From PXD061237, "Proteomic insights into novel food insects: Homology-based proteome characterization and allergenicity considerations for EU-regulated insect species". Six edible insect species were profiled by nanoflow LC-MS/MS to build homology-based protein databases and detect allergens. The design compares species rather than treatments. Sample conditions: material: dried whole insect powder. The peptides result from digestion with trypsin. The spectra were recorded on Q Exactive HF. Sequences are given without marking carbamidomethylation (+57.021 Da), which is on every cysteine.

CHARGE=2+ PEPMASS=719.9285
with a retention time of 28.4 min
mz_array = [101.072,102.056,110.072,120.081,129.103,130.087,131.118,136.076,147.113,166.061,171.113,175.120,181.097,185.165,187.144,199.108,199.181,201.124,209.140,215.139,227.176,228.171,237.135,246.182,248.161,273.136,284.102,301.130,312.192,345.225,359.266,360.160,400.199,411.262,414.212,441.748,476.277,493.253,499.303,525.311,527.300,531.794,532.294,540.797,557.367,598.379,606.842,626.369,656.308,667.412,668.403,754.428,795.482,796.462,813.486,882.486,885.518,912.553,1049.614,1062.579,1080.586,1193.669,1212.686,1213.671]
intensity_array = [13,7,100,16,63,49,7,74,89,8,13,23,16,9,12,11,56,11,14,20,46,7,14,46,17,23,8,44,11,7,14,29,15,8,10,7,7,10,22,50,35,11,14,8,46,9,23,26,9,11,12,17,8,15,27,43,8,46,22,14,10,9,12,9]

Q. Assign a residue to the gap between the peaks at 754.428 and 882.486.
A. The spacing of 128.058 matches glutamine (Q), whose residue mass is 128.059.

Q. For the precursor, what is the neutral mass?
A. Evaluating 2 × (m/z − 1.00728) gives 1437.842 Da.

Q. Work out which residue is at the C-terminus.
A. K, lysine.

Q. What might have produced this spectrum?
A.
* LLYHVQQPTLVK, probability 0.99

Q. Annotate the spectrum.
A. imm Q at 101.072; imm H at 110.072; y1-H2O at 129.103; y1-NH3 at 130.087; imm Y at 136.076; y1 at 147.113; int(PT-CO) at 171.113; int(PT-H2O) at 181.097; int(TL-CO) at 187.144; int(PT) at 199.108; a2 at 199.181; int(HV-CO) at 209.140; int(TL) at 215.139; b2 at 227.176; y2-H2O at 228.171; int(HV) at 237.135; y2 at 246.182; int(YH-CO) at 273.136; int(YH) at 301.130; int(PTL) at 312.192; y3 at 359.266; int(YHV) at 400.199; int(PTLV) at 411.262; int(LYH) at 414.212; b7++ at 441.748; int(HVQQ) at 493.253; a4 at 499.303; y9++ at 525.311; b4 at 527.300; b9-H2O++ at 531.794; b9-H2O++ M+1 at 532.294; b9++ at 540.797; y5 at 557.367; y10++ at 606.842; b5 at 626.369; y6-H2O at 667.412; y6-NH3 at 668.403; b6 at 754.428; y7-H2O at 795.482; y7-NH3 at 796.462; y7 at 813.486; b7 at 882.486; y8 at 912.553; y9 at 1049.614; b9-H2O at 1062.579; b9 at 1080.586; b10 at 1193.669; y10 at 1212.686

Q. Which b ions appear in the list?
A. b2, b4, b5, b6, b7, b9 and b10.

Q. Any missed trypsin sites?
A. It has none.

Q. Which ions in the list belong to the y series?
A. y1, y2, y3, y5, y7, y8, y9 and y10.

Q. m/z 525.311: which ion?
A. m/z 525.311 represents y9++, namely the last 9 residues (HVQQPTLVK), charge 2+.